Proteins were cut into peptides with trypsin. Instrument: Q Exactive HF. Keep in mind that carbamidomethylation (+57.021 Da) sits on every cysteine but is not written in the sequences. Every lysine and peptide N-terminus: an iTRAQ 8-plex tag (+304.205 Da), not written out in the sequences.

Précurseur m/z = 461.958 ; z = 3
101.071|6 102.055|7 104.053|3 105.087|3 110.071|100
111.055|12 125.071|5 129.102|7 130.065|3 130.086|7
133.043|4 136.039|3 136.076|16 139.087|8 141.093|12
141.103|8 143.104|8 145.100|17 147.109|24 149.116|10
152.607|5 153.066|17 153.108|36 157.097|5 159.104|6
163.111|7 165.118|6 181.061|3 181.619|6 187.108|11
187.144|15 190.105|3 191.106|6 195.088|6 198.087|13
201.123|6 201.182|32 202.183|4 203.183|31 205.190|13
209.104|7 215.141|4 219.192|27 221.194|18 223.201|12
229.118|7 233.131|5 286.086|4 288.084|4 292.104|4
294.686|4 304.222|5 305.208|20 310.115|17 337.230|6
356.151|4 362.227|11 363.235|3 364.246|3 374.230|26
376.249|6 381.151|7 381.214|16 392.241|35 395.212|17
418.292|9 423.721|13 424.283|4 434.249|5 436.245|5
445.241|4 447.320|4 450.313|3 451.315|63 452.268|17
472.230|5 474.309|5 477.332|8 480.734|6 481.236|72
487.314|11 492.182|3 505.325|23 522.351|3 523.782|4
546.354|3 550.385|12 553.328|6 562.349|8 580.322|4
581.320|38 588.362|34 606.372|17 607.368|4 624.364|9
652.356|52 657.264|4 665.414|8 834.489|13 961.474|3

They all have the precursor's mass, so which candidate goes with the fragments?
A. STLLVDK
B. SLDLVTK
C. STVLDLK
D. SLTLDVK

D; SLTLDVK. How many b and y ions match? 4 for A, 3 for B, 2 for C and 7 for D.

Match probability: 98%
Ions assigned:
451.315,y1
392.241,b1
588.362,b3-H2O
505.325,b2
305.208,intact tag
606.372,b3
834.489,b5
550.385,y2
487.314,b2-H2O
477.332,a2
665.414,y3
364.246,a1